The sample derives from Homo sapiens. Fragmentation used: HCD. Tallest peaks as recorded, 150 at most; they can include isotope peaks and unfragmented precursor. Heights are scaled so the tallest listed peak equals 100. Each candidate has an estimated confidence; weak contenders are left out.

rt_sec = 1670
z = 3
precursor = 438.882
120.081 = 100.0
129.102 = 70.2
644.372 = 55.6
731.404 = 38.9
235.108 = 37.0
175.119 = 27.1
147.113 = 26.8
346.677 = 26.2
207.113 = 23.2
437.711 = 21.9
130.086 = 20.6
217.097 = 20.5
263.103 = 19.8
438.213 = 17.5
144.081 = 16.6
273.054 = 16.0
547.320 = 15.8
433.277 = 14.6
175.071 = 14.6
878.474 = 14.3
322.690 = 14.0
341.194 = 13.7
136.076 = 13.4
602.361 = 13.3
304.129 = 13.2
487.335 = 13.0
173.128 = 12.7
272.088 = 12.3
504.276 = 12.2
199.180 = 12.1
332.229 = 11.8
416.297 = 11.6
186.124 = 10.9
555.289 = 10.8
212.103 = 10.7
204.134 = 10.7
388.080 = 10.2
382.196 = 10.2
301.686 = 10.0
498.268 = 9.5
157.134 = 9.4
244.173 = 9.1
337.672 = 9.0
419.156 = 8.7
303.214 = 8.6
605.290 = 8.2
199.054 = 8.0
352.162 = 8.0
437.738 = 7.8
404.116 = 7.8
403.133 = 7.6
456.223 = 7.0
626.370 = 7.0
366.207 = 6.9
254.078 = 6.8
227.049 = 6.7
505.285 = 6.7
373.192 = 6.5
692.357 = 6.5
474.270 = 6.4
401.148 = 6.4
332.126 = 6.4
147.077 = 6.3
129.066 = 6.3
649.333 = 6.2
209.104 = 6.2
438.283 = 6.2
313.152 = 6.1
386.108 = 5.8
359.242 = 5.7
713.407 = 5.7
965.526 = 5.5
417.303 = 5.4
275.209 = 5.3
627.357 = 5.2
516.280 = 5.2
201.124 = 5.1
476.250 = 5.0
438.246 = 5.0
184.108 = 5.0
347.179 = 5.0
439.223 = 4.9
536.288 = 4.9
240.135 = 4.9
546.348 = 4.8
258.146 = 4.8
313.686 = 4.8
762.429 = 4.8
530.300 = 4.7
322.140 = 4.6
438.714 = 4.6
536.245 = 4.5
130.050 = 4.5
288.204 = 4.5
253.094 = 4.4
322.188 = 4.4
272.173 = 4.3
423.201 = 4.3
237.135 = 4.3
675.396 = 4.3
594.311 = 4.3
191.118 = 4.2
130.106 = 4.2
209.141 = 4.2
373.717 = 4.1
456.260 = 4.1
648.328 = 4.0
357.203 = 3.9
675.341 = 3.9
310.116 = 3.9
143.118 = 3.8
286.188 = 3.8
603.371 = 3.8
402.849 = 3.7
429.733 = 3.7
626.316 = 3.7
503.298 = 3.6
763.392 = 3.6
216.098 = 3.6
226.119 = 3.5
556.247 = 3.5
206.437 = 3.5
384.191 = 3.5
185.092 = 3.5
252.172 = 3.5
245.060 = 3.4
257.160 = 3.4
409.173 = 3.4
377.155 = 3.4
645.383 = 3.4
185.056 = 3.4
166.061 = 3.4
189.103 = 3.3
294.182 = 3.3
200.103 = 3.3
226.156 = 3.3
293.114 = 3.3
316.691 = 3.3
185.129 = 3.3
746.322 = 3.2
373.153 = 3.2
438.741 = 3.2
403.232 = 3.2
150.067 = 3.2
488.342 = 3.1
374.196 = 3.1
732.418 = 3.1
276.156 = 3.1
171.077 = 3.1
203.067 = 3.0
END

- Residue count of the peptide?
  12 residues in total.

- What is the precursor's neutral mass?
  It is 1313.624 Da, since (m/z − 1.00728) × 3 gives that value.

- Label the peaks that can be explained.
  147.11 y1 +K; 275.21 y2 +K; 332.23 y3 +G; 433.28 y4 +T; 547.32 y5 +N; 644.37 y6 +P; 322.69 y6++; 731.40 y7 +S; 366.21 y7++; 878.47 y8 +F; 263.10 b2 +FD; 129.10 y1-H2O; 130.09 y1-NH3; 313.69 y6-H2O++; 357.20 y7-H2O++; 332.13 b3-H2O; 419.16 b4-H2O; 235.11 a2; 322.14 a3; 313.15 PNT internal; 409.17 SSFS internal; 498.27 PNTGK internal; 120.08 Imm-F; 130.11 y1-H2O 13C

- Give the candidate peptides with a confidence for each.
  {"FDSSFSPNTGKK": "firm, 99%"}

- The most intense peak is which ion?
  The ion Imm-F accounts for m/z 120.081: the immonium ion of phenylalanine.

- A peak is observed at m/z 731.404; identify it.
  At m/z 731.404 the ion is y7, which denotes the last 7 residues (SPNTGKK), charge 1+.

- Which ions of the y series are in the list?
  y1, y2, y3, y4, y5, y6, y7 and y8.